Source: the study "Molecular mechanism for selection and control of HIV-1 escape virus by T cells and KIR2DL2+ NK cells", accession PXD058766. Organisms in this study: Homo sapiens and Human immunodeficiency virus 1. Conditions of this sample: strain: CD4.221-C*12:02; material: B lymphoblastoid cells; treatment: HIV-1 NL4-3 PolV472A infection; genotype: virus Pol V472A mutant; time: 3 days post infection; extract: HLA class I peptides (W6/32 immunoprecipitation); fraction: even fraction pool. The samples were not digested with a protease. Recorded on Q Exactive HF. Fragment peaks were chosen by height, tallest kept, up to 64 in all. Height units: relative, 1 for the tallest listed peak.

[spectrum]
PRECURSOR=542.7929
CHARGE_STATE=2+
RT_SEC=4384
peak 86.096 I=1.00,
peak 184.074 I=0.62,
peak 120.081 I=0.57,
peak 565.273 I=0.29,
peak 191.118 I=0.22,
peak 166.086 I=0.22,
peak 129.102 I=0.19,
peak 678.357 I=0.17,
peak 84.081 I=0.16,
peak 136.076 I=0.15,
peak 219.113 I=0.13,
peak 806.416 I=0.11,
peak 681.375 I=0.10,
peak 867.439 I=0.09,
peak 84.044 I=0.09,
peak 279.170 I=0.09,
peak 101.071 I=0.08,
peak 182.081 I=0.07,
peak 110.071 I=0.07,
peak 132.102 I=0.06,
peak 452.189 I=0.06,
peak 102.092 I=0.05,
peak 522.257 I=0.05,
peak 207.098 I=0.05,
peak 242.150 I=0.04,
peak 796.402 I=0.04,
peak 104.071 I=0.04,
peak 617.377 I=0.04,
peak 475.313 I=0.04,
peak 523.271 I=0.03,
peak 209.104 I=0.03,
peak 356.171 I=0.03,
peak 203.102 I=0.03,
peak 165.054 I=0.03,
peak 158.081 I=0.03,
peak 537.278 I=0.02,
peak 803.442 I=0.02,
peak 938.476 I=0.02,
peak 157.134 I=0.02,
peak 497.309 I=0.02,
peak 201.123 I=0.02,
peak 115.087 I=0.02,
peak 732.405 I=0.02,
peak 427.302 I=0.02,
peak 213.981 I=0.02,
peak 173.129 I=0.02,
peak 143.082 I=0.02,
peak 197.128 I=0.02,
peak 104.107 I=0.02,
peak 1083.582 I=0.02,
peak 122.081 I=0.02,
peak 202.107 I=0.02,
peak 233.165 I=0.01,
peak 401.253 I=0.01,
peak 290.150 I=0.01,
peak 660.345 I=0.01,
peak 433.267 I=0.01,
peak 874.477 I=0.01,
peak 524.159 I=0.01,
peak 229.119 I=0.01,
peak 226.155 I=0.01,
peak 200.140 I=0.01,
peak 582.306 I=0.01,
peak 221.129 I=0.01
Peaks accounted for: 166.086: y1, 279.170: y2, 209.104: b2, 452.189: b4, 565.273: b5, 678.357: b6, 806.416: b7, 660.345: b6-H2O, 537.278: a5, 242.150: internal LQ, 84.044: imm(E-H2O), 86.096: imm(L/I), 101.071: imm(Q), 110.071: imm(H), 120.081: imm(F)
Proposed sequence: HAENILQIF
Assignment confidence: 0.99
Alternatives: none
Modified residues: none
Chemical formula: C50H77N13O14
Theoretical neutral mass: 1083.5713 Da
From protein: Kelch-like protein 24 (KLHL24, Q6TFL4)
Position in protein: 48-56
Species: Homo sapiens
Measured neutral mass: 1083.571 Da
Residues whose order the peaks leave open: H1-A2, E3-N4
Another precursor seems to contribute: FAADVRLM[Oxidation]F (2+), giving 219.113: b2, 290.150: b3, 582.306: y4, 681.375: y5, 796.402: y6, 867.439: y7, 938.476: y8